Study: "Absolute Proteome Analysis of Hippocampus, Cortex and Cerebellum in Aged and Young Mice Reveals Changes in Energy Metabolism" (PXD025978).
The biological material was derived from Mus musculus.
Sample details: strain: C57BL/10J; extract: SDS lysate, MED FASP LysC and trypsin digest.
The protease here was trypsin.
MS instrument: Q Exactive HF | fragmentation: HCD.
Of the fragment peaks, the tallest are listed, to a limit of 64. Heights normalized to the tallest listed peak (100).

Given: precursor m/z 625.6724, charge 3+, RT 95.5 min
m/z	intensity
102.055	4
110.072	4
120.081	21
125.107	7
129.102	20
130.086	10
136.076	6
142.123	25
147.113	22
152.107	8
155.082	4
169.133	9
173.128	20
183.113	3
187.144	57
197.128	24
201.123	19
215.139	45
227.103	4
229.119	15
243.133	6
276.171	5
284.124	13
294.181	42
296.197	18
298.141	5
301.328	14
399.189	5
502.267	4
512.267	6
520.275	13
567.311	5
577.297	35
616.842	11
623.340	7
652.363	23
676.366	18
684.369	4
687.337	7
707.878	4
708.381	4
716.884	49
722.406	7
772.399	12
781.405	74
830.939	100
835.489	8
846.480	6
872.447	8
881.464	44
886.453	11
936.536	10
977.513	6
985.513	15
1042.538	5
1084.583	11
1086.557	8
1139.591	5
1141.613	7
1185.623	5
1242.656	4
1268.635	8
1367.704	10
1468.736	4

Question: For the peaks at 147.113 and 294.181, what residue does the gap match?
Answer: The residue mass of phenylalanine (F) is 147.068, which matches the gap of 147.068.

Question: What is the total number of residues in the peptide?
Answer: 17 residues long.

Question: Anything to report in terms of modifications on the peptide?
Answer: No, there is none to report.

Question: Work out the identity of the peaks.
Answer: {"147.113": "y1", "294.181": "y2", "520.275": "y4", "577.297": "y5", "676.366": "y6", "977.513": "y9", "567.311": "y10^2+", "616.842": "y11^2+", "652.363": "y12^2+", "716.884": "y13^2+", "781.405": "y14^2+", "830.939": "y15^2+", "881.464": "y16^2+", "215.139": "b2", "1086.557": "b10", "129.102": "y1-18", "130.086": "y1-17", "276.171": "y2-18", "502.267": "y4-18", "707.878": "y13-18^2+", "772.399": "y14-18^2+", "197.128": "b2-18", "296.197": "b3-18", "187.144": "a2", "155.082": "internal GP", "173.128": "internal TV-28", "183.113": "internal TV-18", "201.123": "internal TV", "227.103": "internal PE", "229.119": "internal VE", "284.124": "internal GPE", "102.055": "immonium E", "120.081": "immonium F", "708.381": "y13-18^2+ 13C"}

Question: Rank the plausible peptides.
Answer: LTVEEAVRMGIVGPEFK
Posterior probability: 99%